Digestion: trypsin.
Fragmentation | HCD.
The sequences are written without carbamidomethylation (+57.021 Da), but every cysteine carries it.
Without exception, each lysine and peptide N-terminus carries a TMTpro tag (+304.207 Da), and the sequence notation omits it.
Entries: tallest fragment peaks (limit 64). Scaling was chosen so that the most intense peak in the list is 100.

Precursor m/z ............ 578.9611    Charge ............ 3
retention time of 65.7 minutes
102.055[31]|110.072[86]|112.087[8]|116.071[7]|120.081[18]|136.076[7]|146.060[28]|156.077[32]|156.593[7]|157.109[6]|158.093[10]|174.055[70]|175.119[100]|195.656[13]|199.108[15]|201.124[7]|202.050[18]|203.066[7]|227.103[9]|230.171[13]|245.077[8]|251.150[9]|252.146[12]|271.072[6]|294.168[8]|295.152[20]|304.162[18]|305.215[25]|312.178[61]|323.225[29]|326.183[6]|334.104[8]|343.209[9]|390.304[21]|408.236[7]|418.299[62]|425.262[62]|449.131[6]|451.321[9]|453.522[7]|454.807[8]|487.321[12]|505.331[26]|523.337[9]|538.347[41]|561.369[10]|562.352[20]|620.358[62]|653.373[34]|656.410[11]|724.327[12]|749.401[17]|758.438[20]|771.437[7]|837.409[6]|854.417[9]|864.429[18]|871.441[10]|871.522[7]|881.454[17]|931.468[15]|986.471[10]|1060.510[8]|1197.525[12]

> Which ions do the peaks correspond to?
imm. E (102.06), imm. H (110.07), imm. R-17 (112.09), y2^2 (156.59), y1-18 (157.11), y1-17 (158.09), y1 (175.12), int SD (203.07), int DE (245.08), int IH (251.15), y2-18 (294.17), y2-17 (295.15), whole tag (305.22), y2 (312.18), int DW(diox) (334.10), a1 (390.30), y3-17 (408.24), b1 (418.30), y3 (425.26), int DW(diox)D (449.13), b2-18 (487.32), b2 (505.33), y4 (538.35), b3 (620.36), y5 (653.37), b4 (749.40), y6-17 (854.42), b5 (864.43), y6 (871.44), y7 (986.47), b7 (1197.53)

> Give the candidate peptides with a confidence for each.
ISDEDW(diox)DIIHR
Chance of being right: 90%

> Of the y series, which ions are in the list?
y1, y2, y3, y4, y5, y6 and y7.

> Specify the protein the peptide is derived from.
Peroxisomal multifunctional enzyme type 2 (HSD17B4, P51659, Homo sapiens), residues 111 to 121.

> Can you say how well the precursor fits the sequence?
Compared with the calculated m/z (578.9588), the error amounts to +4.0 ppm.

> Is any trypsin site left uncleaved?
No site was missed.